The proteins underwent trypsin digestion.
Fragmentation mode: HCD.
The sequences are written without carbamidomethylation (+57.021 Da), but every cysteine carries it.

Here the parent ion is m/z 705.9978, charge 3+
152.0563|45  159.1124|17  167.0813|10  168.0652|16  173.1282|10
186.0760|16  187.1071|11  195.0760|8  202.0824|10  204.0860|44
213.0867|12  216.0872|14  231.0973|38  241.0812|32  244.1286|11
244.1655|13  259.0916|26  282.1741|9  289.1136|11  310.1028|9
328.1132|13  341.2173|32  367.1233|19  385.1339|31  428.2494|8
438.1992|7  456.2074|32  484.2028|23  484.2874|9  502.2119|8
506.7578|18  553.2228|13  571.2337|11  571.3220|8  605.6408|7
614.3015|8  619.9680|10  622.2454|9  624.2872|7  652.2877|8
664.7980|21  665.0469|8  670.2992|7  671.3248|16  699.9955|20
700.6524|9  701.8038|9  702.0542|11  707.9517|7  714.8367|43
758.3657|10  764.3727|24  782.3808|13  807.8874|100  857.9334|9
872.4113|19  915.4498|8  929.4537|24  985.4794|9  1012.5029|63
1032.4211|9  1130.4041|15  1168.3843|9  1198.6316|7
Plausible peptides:
#1 EESGVSVSNSQPTNESHSIK [confident]
Formula: C85H138N26O37
Calculated monoisotopic mass: 2114.9716 Da
Intensity explained: 54%
Backbone bonds with an ion: 10 of 19
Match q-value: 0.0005
Observed mass: 2114.972 Da
Order not shown by the fragments: S3-V5, S10-Q11, T13-E15, H17-K20
Interpreted peaks:
484.2874  y4
571.3220  y5
915.4498  y8
1012.5029  y9
506.7578  y9 2+
614.3015  y11 2+
671.3248  y12 2+
714.8367  y13 2+
764.3727  y14 2+
807.8874  y15 2+
929.4537  y18 2+
619.9680  y18 3+
259.0916  b2
502.2119  b5
241.0812  b2-H2O
328.1132  b3-H2O
385.1339  b4-H2O
484.2028  b5-H2O
571.2337  b6-H2O
670.2992  b7-H2O
231.0973  a2
699.9955  precursor-H2O 3+
159.1124  internal VS-CO
187.1071  internal VS
202.0824  internal SN
244.1286  internal SGV
289.1136  internal SNS